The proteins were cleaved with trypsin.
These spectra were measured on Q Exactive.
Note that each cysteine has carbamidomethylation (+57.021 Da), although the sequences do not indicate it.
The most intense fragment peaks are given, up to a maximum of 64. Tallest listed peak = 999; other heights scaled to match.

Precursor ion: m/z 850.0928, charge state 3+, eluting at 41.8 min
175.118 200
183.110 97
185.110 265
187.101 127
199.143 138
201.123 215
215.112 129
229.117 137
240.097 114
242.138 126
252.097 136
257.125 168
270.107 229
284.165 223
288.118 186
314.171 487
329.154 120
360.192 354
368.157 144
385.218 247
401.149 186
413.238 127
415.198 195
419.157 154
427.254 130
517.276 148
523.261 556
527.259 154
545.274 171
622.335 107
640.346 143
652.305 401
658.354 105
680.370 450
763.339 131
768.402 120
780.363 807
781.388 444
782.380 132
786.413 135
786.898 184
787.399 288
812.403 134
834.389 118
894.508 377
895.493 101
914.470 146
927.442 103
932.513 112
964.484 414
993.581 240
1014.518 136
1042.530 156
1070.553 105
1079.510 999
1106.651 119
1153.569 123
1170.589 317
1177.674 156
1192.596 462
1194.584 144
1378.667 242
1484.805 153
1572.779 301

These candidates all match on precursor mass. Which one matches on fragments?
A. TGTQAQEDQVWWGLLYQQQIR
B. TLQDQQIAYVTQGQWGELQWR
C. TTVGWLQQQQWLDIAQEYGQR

Candidate C, TTVGWLQQQQWLDIAQEYGQR.

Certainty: 0.98
Assigned peaks:
* 175.12 = y1 +R
* 523.26 = y4 +YGQ
* 652.31 = y5 +E
* 780.36 = y6 +Q
* 964.48 = y8 +IA
* 1079.51 = y9 +D
* 1192.60 = y10 +L
* 1378.67 = y11 +W
* 545.27 = b5
* 658.35 = b6 +L
* 786.41 = b7 +Q
* 914.47 = b8 +Q
* 1042.53 = b9 +Q
* 1170.59 = b10 +Q
* 763.34 = y6-NH3
* 527.26 = b5-H2O
* 640.35 = b6-H2O
* 768.40 = b7-H2O
* 1153.57 = b10-NH3
* 517.28 = a5
* 201.12 = internal TV
* 229.12 = internal LD
* 257.13 = internal QQ
* 413.24 = internal LDIA
* 415.20 = internal WLD